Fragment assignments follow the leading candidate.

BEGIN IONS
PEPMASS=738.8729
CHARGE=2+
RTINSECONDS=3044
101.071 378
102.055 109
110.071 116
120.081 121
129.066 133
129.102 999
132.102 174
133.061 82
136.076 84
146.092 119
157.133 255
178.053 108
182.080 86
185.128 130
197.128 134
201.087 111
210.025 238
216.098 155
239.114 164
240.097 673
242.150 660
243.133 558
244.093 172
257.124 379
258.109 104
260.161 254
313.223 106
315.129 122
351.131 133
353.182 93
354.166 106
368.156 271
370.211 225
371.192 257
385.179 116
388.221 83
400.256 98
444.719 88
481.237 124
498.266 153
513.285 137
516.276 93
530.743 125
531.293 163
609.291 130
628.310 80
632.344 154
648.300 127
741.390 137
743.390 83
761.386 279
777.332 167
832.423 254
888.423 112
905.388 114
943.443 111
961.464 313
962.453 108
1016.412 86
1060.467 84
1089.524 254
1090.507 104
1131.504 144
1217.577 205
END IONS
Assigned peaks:
132.10	y1
260.16	y2
388.22	y3
516.28	y4
185.13	b2
313.22	b3
400.26	b4
531.29	b5
632.34	b6
761.39	b7
832.42	b8
961.46	b9
481.24	b9++
1089.52	b10
1217.58	b11
609.29	b11++
242.15	y2-H2O
243.13	y2-NH3
370.21	y3-H2O
371.19	y3-NH3
498.27	y4-H2O
1060.47	y9-NH3
513.29	b5-H2O
157.13	a2
101.07	imm(Q)
102.06	imm(E)
Candidates, best first:
* ALKSMTEAEQQQL (secure)
PTMs: none
Elemental formula: C61H105N17O23S
Calculated monoisotopic mass: 1475.7290 Da
Mass error: +1.5 ppm
Intensity explained: 47%
Source protein: Creatine kinase B-type (CKB, P12277)
Protein positions: 175-187
Protein's organism: Homo sapiens

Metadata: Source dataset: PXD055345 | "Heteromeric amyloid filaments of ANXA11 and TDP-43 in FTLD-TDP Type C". Organism(s): Homo sapiens. Sample details: material: prefrontal cortex, sarkosyl-insoluble filament extract; clinical group: FTLD-TDP type C; extract: sarkosyl-insoluble, chymotrypsin digest; fraction: 1. Protease for the digest: chymotrypsin. Run on Q Exactive Plus, fragmented with HCD.